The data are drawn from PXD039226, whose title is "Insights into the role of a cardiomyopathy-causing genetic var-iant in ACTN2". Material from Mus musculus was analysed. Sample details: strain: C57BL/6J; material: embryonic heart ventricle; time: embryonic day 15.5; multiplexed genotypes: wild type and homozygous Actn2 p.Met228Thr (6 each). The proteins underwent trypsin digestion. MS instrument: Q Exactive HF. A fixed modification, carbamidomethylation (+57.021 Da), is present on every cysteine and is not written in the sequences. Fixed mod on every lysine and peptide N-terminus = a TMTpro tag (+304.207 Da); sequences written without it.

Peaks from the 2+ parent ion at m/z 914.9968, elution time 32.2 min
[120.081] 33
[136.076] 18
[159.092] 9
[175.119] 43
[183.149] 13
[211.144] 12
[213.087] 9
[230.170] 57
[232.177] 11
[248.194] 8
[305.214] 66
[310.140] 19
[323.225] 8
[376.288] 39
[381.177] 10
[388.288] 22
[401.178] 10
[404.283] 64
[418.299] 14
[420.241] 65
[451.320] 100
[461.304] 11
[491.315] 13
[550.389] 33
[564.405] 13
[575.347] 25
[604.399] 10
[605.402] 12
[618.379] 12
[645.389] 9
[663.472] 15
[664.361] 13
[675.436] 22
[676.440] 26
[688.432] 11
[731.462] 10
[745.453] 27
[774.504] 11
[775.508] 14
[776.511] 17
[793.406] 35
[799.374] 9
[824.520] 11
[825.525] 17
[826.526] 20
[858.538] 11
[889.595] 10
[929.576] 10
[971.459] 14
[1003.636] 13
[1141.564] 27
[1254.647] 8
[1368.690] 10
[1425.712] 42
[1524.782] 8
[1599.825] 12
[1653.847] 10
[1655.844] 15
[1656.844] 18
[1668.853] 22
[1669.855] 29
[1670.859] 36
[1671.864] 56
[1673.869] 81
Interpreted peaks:
- y1, 175.119
- y6, 799.374
- y8, 971.459
- y10, 1141.564
- y11, 1254.647
- y12, 1368.690
- y13, 1425.712
- b1, 404.283
- b2, 461.304
- b3, 575.347
- b4, 688.432
- b5, 745.453
- b6, 858.538
- b7, 929.576
- y3-NH3, 401.178
- a1, 376.288
- imm. F, 120.081
- whole tag, 305.214
Proposed peptide: VGNLGLATSFFNER (prob. 99%)
Theoretical neutral mass: 1827.9804 Da
Error: -0.7 ppm
Cleavages seen: 9 of 13
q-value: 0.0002